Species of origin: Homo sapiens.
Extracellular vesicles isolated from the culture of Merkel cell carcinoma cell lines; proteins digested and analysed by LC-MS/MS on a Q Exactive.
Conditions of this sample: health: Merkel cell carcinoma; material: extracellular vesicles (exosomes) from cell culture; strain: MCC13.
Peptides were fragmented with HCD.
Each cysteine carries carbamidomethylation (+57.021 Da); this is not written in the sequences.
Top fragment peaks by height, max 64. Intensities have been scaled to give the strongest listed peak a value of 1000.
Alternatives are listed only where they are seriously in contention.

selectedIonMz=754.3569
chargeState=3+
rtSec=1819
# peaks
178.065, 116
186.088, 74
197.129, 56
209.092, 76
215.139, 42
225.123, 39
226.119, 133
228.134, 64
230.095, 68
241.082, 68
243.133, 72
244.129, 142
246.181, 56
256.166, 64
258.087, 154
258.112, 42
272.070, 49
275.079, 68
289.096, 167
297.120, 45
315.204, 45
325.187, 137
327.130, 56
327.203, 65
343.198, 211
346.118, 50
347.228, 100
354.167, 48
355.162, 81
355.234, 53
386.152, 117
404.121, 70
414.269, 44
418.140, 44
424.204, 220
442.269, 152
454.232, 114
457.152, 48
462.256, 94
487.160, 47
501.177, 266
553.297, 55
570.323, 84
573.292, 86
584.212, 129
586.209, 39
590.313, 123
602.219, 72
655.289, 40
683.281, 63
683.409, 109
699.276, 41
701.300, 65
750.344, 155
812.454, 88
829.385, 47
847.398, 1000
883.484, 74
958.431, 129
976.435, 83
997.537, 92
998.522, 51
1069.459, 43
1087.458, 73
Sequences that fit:
1) EKVAQLEAQCQEPCKDTVQ 0.90
PTMs: only the fixed ones; Chemical formula: C92H153N27O35S2; Error: +1.1 ppm; Share of listed intensity explained: 34%; Bond coverage: 5 of 18; Observed mass: 2260.049 Da; Stretches of unproven order: E1-Q9, C10-Q11, K15-Q19
Annotation: 228.134 is y(2)-H2O, 355.162 is internal QEP, 418.140 is internal CQE, 424.204 is y(7)^2+, 573.292 is y(5)-NH3, 590.313 is y(5), 750.344 is y(6), 829.385 is y(7)-H2O, 847.398 is y(7), 958.431 is y(8)-H2O, 976.435 is y(8), 997.537 is b(9), 1087.458 is y(9)-NH3